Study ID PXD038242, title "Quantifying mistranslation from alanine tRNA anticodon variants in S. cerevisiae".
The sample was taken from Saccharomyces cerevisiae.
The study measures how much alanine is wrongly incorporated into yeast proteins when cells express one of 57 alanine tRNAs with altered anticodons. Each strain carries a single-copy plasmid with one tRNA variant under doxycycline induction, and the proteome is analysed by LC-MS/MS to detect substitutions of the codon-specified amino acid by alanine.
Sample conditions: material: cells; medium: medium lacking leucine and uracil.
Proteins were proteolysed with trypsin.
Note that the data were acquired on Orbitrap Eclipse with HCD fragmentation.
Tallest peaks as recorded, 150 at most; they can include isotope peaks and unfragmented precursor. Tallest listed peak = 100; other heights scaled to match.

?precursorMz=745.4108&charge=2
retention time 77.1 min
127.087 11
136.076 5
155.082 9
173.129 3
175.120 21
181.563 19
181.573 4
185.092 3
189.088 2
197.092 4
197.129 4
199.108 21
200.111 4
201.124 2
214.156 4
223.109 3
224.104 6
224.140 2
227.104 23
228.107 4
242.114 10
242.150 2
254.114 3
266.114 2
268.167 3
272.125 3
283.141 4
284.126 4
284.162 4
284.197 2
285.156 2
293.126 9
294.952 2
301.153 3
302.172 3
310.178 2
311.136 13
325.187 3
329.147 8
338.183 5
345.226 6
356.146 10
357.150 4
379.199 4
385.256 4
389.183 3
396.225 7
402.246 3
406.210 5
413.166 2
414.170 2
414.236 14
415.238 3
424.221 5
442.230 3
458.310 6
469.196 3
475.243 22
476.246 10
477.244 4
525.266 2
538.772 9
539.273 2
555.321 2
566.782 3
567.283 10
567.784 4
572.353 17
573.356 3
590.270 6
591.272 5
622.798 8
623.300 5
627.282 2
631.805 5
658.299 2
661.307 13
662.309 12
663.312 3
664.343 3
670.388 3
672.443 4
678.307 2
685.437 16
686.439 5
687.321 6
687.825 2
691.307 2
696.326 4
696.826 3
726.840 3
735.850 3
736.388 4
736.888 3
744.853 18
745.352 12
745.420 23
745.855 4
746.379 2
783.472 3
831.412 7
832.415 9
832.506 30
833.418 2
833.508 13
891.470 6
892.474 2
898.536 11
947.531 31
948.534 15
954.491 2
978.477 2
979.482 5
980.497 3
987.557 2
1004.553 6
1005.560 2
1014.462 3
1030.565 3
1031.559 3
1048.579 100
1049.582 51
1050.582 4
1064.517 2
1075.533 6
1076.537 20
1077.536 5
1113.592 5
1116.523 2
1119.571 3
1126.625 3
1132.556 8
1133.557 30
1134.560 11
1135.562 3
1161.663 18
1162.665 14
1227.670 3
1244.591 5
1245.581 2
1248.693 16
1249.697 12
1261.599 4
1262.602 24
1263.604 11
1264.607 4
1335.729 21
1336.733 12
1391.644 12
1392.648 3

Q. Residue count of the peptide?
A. It has 13 residues.

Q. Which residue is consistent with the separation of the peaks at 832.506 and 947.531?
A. Between the peaks lies a gap of 115.025, matching aspartate (D), for which the residue mass is 115.027.

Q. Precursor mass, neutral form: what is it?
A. By the relation M = (m/z − 1.00728) × 2, M is 1488.807 Da.

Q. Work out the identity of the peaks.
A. 175.120: y1 +R; 345.226: y2 +K[Acetyl]; 458.310: y3 +L; 572.353: y4 +N; 685.437: y5 +L; 832.506: y6 +F; 947.531: y7 +D; 1048.579: y8 +T; 1161.663: y9 +I; 1248.693: y10 +S; 1335.729: y11 +S; 155.082: b2 +GP; 242.114: b3 +S; 329.147: b4 +S; 442.230: b5 +I; 658.299: b7 +TD; 555.321: y4-NH3; 1030.565: y8-H2O; 1031.559: y8-NH3; 224.104: b3-H2O; 311.136: b4-H2O; 424.221: b5-H2O; 525.266: b6-H2O; 127.087: a2; 301.153: a4; 414.236: a5; 173.129: internal-SI-CO; 185.092: internal-PS; 201.124: internal-SI; 254.114: internal-PSS-H2O; 272.125: internal-PSS; 284.162: internal-SIT-H2O; 284.197: internal-LK[Acetyl]; 302.172: internal-SIT; 415.238: a5 isotope; 573.356: y4 isotope; 686.439: y5 isotope; 833.508: y6 isotope; 948.534: y7 isotope; 1049.582: y8 isotope; 1050.582: y8 2nd isotope; 1162.665: y9 isotope; 1249.697: y10 isotope; 1336.733: y11 isotope

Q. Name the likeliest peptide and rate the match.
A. GPSSITDFLNLK[Acetyl]R
Match confidence: high
Next best: none found

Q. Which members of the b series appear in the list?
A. b2, b3, b4, b5 and b7.

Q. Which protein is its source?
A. Protein EAP1 (EAP1, P36041), residues 279 to 291.